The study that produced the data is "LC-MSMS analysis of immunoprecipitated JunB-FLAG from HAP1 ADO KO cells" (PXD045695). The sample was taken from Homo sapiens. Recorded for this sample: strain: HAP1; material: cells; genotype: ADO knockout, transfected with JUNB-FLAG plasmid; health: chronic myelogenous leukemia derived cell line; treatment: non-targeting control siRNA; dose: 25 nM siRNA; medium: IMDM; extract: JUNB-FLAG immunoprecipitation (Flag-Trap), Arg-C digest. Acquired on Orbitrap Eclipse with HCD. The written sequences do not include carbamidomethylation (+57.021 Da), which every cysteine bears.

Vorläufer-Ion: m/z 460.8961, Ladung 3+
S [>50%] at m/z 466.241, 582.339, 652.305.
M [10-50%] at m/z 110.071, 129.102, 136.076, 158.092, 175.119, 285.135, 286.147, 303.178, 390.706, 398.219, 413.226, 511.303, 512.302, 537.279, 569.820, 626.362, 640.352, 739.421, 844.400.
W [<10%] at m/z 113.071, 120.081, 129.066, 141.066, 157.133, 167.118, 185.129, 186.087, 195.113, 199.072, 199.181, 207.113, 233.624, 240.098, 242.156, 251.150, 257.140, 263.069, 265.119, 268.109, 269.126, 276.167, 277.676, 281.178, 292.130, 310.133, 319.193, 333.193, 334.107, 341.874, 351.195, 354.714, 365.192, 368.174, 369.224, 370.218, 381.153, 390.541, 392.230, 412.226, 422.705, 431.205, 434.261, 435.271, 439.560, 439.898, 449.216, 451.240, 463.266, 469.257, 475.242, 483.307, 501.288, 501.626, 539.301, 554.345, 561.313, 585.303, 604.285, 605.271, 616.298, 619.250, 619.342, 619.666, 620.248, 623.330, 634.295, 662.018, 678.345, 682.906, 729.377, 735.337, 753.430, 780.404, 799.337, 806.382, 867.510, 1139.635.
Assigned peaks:
110.071 imm H
120.081 imm F
136.076 imm Y
157.133 internal IA-CO
158.092 y1-NH3
175.119 y1
185.129 internal IA
233.624 y3++
251.150 internal HL
257.140 a2
263.069 internal M[Oxidation]D
285.135 b2
292.130 internal YQ
303.178 y2
334.107 internal AM[Oxidation]D
365.192 b6++
398.219 b3
422.705 b7++
435.271 internal HLIA
439.560 prec-CH4SO+++
439.898 prec-CH4SO+++ isotope
449.216 y3-NH3
466.241 y3
483.307 a4
511.303 b4
537.279 y4
554.345 a5
582.339 b5
634.295 y5-H2O
652.305 y5
729.377 b6
780.404 b7-CH4SO
799.337 y6
806.382 y7-CH4SO
844.400 b7
Suggested sequence: FHLIAM[Oxidation]DAYQR
Chance of being right: 0.99
Alternative assignments: none found
Modified residues: oxidation on M6
Calculated mass: 1379.6656 Da
Mass error: +0.6 ppm
Share of listed intensity explained: 60%
Bond coverage: 9 of 10
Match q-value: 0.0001
Protein match: Protein FRA10AC1 (FRA10AC1, Q70Z53)
Position in protein: 66-76
Measured neutral mass: 1379.666 Da